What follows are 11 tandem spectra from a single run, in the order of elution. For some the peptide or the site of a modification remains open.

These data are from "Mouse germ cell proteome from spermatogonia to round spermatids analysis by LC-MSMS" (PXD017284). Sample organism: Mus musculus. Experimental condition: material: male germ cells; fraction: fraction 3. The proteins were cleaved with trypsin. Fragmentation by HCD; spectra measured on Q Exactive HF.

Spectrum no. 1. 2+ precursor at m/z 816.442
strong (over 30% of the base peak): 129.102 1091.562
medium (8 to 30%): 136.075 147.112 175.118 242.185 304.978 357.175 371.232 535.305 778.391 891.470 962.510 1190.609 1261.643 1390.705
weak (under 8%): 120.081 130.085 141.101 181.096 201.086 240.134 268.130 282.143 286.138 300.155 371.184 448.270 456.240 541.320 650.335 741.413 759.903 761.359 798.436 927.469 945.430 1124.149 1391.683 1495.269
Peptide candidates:
#1 LKEAVEAIQN[+0.9840]STSIK (prob. 0.99)
Theoretical neutral mass: 1630.8778 Da | Cleavages seen: 12 of 14 | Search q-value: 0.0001 | Precursor neutral mass: 1630.869 Da
Labelled peaks:
* 129.102 = y1-H2O
* 130.085 = y1-NH3
* 147.112 = y1
* 201.086 = internal EA
* 242.185 = b2
* 282.143 = internal EAV-H2O
* 300.155 = internal EAV
* 357.175 = internal IQN[+0.9840]
* 371.232 = b3
* 448.270 = y4
* 535.305 = y5
* 650.335 = y6
* 741.413 = b7
* 759.903 = y14^2
* 761.359 = y7-NH3
* 778.391 = y7
* 891.470 = y8
* 962.510 = y9
* 1091.562 = y10
* 1190.609 = y11
* 1261.643 = y12
* 1390.705 = y13

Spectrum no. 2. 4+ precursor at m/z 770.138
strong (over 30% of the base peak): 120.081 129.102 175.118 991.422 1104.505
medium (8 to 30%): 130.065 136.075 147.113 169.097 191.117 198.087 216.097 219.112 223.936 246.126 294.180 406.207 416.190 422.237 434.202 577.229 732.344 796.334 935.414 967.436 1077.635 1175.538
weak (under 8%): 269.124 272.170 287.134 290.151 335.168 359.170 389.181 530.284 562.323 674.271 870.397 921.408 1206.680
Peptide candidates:
#1 C[+57.0215]LSESPPVQEGPAAQATFEPSKPLSIAHK via the M+1 peak (prob. 0.60)
Precursor neutral mass: 3076.523 Da (M+1 peak)
Labelled peaks:
* 120.081 = imm. F
* 129.102 = y1-H2O
* 147.113 = y1
* 246.126 = a2
* 294.180 = internal PPV
* 422.237 = internal PPVQ
* 577.229 = b5
* 674.271 = b6
* 870.397 = b8
* 1077.635 = y10
* 1206.680 = y11

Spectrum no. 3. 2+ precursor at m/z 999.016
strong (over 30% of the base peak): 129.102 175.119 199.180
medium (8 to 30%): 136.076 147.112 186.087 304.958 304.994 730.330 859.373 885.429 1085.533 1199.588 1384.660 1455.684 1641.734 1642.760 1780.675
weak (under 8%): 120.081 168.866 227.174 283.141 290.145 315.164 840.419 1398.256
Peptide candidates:
#1 LIKGEAGQNLLETMAHDR via the M+1 peak (prob. 0.99)
Theoretical neutral mass: 1995.0208 Da | Cleavages seen: 10 of 17 | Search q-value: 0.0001 | Precursor neutral mass: 1996.017 Da (M+1 peak)
Labelled peaks:
* 175.119 = y1
* 186.087 = internal GQ
* 199.180 = a2
* 227.174 = b2
* 290.145 = y2
* 315.164 = internal KGE
* 730.330 = y6
* 859.373 = y7
* 885.429 = y16^2
* 1085.533 = y9
* 1199.588 = y10
* 1384.660 = y12
* 1455.684 = y13
* 1641.734 = y15

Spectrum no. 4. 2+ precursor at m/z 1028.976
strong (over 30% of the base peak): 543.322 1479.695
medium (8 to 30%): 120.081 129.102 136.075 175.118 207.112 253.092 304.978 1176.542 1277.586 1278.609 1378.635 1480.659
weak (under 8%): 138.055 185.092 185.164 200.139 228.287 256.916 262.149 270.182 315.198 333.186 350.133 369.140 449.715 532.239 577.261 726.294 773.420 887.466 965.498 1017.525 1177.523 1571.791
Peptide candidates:
#1 SFDNLTTTC[+57.0215]ENMVPLASR via the M+1 peak (prob. 0.99)
Theoretical neutral mass: 2054.9401 Da | Cleavages seen: 11 of 17 | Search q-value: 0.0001 | Precursor neutral mass: 2055.937 Da (M+1 peak)
Labelled peaks:
* 120.081 = imm. F
* 175.118 = y1
* 207.112 = a2
* 262.149 = y2
* 333.186 = y3
* 350.133 = b3
* 543.322 = y5
* 577.261 = b5
* 773.420 = y7
* 887.466 = y8
* 1176.542 = y10
* 1277.586 = y11
* 1378.635 = y12
* 1479.695 = y13

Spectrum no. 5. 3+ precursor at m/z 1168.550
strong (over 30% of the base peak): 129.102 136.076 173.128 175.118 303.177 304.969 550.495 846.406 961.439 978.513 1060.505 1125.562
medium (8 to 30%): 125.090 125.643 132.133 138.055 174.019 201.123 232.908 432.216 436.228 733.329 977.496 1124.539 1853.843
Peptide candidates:
#1 TVYTGIDHHWKDPVFATC[+57.0215]GQQVDIWDEQR via the M+2 peak (prob. 0.90)
Theoretical neutral mass: 3500.6208 Da | Cleavages seen: 8 of 28 | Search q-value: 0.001 | Precursor neutral mass: 3502.628 Da (M+2 peak)
Labelled peaks:
* 136.076 = imm. Y
* 173.128 = a2
* 175.118 = y1
* 201.123 = b2
* 303.177 = y2
* 432.216 = y3
* 733.329 = y5
* 846.406 = y6
* 961.439 = y7
* 1060.505 = y8

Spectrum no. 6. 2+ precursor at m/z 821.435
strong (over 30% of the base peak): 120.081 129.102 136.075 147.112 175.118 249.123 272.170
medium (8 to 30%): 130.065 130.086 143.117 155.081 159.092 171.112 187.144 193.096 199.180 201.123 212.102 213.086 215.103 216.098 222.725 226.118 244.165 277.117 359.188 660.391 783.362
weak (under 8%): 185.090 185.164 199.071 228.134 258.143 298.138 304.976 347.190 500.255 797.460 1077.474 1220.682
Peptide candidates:
#1 FESGPGAVVHSLLAEK via the M+1 peak (prob. 0.85)
Theoretical neutral mass: 1639.8570 Da | Cleavages seen: 5 of 15 | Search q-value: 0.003 | Precursor neutral mass: 1640.855 Da (M+1 peak)
Labelled peaks:
* 120.081 = imm. F
* 129.102 = y1-H2O
* 130.086 = y1-NH3
* 147.112 = y1
* 212.102 = internal GPG
* 226.118 = internal PGA
* 228.134 = internal GAV
* 249.123 = a2
* 258.143 = y2-H2O
* 277.117 = b2
* 347.190 = y3
* 660.391 = y6
* 1220.682 = y12

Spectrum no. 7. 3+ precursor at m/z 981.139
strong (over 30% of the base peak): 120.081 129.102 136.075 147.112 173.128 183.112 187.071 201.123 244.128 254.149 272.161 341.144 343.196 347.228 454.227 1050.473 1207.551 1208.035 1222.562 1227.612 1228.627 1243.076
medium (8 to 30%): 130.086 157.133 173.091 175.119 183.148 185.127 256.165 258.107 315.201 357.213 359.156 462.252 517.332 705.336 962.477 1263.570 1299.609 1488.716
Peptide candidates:
#1 VTAAIASNIWAAYDRN[+0.9840]GNQAFNEDSLK via the M+1 peak (prob. 0.80)
#2 VTAAIASNIWAAYDRNGN[+0.9840]QAFNEDSLK via the M+1 peak (prob. 0.05)
Precursor neutral mass: 2940.395 Da (M+1 peak)
Labelled peaks for the leading candidate:
* 120.081 = imm. F
* 129.102 = y1-H2O
* 130.086 = y1-NH3
* 136.075 = imm. Y
* 147.112 = y1
* 157.133 = internal AI-CO
* 173.091 = internal TA
* 173.128 = a2
* 183.112 = b2-H2O
* 185.127 = internal AI
* 201.123 = b2
* 244.128 = internal TAA
* 254.149 = b3-H2O
* 256.165 = internal AAI
* 272.161 = b3
* 315.201 = a4
* 343.196 = b4
* 347.228 = y3
* 357.213 = internal TAAI
* 462.252 = y4
* 705.336 = y6
* 1050.473 = y18^2
* 1207.551 = y21^2
* 1222.562 = y11
* 1243.076 = y22^2
* 1299.609 = y23^2

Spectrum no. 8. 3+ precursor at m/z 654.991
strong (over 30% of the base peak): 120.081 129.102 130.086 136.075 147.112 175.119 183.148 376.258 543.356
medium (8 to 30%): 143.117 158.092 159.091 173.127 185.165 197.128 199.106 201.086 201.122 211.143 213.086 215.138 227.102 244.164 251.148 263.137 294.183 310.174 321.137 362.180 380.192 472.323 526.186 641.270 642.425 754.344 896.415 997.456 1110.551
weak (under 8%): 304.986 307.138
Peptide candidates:
#1 LPN[+0.9840]FGSHVLTAAEMEAFK (prob. 0.75)
Precursor neutral mass: 1961.951 Da
Labelled peaks:
* 120.081 = imm. F
* 129.102 = y1-H2O
* 130.086 = y1-NH3
* 147.112 = y1
* 183.148 = a2
* 211.143 = b2
* 294.183 = y2
* 641.270 = internal PN[+0.9840]FGSH
* 754.344 = b7
* 896.415 = y8
* 997.456 = y9
* 1110.551 = y10

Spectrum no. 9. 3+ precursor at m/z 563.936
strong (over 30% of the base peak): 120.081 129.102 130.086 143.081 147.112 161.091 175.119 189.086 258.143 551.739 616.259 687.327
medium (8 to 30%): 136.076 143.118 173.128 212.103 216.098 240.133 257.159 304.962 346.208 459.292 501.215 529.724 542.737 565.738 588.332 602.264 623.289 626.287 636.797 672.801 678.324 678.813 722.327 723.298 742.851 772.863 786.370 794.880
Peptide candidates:
#1 TSQTVATFLDELAQK plus a calcium ion in place of two protons (+37.947 Da), site not determined (prob. 0.90)
Precursor neutral mass: 1688.786 Da
Labelled peaks:
* 120.081 = imm. F
* 129.102 = y1-H2O
* 130.086 = y1-NH3
* 147.112 = y1
* 161.091 = a2
* 189.086 = b2
* 216.098 = internal SQ
* 257.159 = y2-H2O
* 258.143 = y2-NH3
* 346.208 = y3
* 459.292 = y4
* 588.332 = y5
* 678.324 = y12-H2O^2
* 678.813 = y12-NH3^2
* 687.327 = y12^2
* 723.298 = y6-H2O
* 742.851 = y13-NH3^2
* 786.370 = y14-NH3^2
* 794.880 = y14^2

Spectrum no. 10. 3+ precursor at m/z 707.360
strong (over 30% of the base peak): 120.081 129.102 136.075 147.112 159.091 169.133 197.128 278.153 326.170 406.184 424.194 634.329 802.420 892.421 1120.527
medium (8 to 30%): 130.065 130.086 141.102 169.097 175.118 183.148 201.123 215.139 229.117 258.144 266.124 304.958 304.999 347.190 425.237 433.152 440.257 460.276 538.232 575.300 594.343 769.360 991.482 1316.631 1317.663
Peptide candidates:
#1 HQGTPLPAPVEVWMDLAEK via the M+2 peak (prob. 0.99)
Theoretical neutral mass: 2117.0616 Da | Cleavages seen: 11 of 18 | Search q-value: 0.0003 | Precursor neutral mass: 2119.058 Da (M+2 peak)
Labelled peaks:
* 129.102 = y1-H2O
* 130.086 = y1-NH3
* 141.102 = internal PA-CO
* 147.112 = y1
* 159.091 = imm. W
* 169.097 = internal PA
* 169.133 = internal PV-CO
* 197.128 = internal PV
* 201.123 = internal VE-CO
* 229.117 = internal VE
* 258.144 = y2-H2O
* 266.124 = b2
* 326.170 = internal PVE
* 347.190 = y3
* 406.184 = b4-H2O
* 424.194 = b4
* 425.237 = internal PVEV
* 433.152 = internal WMD
* 460.276 = y4
* 575.300 = y5
* 634.329 = b6
* 802.420 = b8
* 892.421 = y7
* 991.482 = y8
* 1120.527 = y9
* 1316.631 = y11

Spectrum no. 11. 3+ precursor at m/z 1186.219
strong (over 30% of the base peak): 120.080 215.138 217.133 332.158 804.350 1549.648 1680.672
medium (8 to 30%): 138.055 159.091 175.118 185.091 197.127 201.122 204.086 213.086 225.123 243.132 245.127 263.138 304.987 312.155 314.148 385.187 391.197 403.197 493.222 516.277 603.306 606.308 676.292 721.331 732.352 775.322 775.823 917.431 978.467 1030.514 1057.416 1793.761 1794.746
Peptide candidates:
#1 EISPFSALPDSTFQQILMPDEDDEKDLC[+57.0215]WK via the M+2 peak (prob. 0.90)
Theoretical neutral mass: 3553.6269 Da | Cleavages seen: 9 of 29 | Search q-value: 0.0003 | Precursor neutral mass: 3555.635 Da (M+2 peak)
Labelled peaks:
* 120.080 = imm. F
* 159.091 = imm. W
* 185.091 = internal SP
* 201.122 = internal IS
* 213.086 = internal PD
* 215.138 = a2
* 217.133 = internal PF-CO
* 225.123 = b2-H2O
* 243.132 = b2
* 245.127 = internal PF
* 312.155 = b3-H2O
* 314.148 = internal SPF-H2O
* 332.158 = internal SPF
* 403.197 = internal PFSA
* 493.222 = y3
* 516.277 = internal PFSAL
* 606.308 = y4
* 676.292 = internal PDSTFQ
* 721.331 = y5
* 732.352 = b7
* 775.322 = y12^2
* 775.823 = y12^2 13C
* 978.467 = y7
* 1549.648 = y12
* 1680.672 = y13
* 1793.761 = y14